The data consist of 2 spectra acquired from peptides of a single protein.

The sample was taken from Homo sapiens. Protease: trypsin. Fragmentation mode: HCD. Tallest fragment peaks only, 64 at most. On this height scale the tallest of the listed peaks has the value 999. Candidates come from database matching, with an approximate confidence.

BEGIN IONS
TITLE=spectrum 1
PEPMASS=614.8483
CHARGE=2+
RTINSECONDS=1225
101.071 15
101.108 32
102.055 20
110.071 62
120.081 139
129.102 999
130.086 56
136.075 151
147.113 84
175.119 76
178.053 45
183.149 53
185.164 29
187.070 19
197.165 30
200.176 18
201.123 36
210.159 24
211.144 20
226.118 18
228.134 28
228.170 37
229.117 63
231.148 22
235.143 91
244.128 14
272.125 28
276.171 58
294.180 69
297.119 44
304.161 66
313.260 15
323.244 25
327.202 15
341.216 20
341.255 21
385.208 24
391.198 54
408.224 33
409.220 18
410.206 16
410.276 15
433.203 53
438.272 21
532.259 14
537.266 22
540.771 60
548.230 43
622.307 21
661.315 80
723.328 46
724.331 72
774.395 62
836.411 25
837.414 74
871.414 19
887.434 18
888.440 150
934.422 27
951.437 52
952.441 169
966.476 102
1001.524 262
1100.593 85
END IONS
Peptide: KVINLIDEER
ID confidence: almost certain, 99%
Identified fragments: 175.119 = y1 | 304.161 = y2 | 433.203 = y3 | 548.230 = y4 | 661.315 = y5 | 774.395 = y6 | 888.440 = y7 | 1001.524 = y8 | 1100.593 = y9 | 228.170 = b2 | 341.255 = b3 | 871.414 = y7-17 | 210.159 = b2-18 | 211.144 = b2-17 | 323.244 = b3-18 | 438.272 = b4-17 | 101.108 = a1 | 200.176 = a2 | 313.260 = a3 | 327.202 = internal VIN | 341.216 = internal INL | 102.055 = imm(E)

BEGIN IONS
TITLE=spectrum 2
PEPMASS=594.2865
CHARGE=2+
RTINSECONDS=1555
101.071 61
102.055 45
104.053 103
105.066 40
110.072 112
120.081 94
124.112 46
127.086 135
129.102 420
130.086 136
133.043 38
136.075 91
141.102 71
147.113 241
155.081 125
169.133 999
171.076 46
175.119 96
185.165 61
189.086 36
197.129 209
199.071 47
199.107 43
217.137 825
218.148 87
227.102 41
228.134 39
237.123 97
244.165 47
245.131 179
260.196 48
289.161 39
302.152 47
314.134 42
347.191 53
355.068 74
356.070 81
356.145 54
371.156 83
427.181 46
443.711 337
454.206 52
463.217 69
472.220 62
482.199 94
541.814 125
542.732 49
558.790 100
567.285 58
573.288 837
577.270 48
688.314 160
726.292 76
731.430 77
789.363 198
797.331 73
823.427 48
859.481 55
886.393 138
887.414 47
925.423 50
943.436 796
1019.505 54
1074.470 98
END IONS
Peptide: LMGPTDPEEAK
ID confidence: almost certain, 99%
Identified fragments: 147.113 = y1 | 218.148 = y2 | 347.191 = y3 | 573.288 = y5 | 688.314 = y6 | 789.363 = y7 | 443.711 = y8^2+ | 943.436 = y9 | 472.220 = y9^2+ | 1074.470 = y10 | 245.131 = b2 | 302.152 = b3 | 129.102 = y1-18 | 130.086 = y1-17 | 925.423 = y9-18 | 463.217 = y9-18^2+ | 217.137 = a2 | 127.086 = internal GP-28 | 155.081 = internal GP | 199.107 = internal PT | 227.102 = internal PE | 314.134 = internal PTD | 356.145 = internal PEE | 371.156 = internal GPTD | 427.181 = internal PEEA | 102.055 = imm(E) | 104.053 = imm(M)

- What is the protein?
  Thioredoxin domain-containing protein 3 (NME8, Q8N427).

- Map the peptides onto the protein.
  KVINLIDEER (109-118), LMGPTDPEEAK (535-545).

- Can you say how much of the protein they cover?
  4% coverage, from 21 of 588 residues.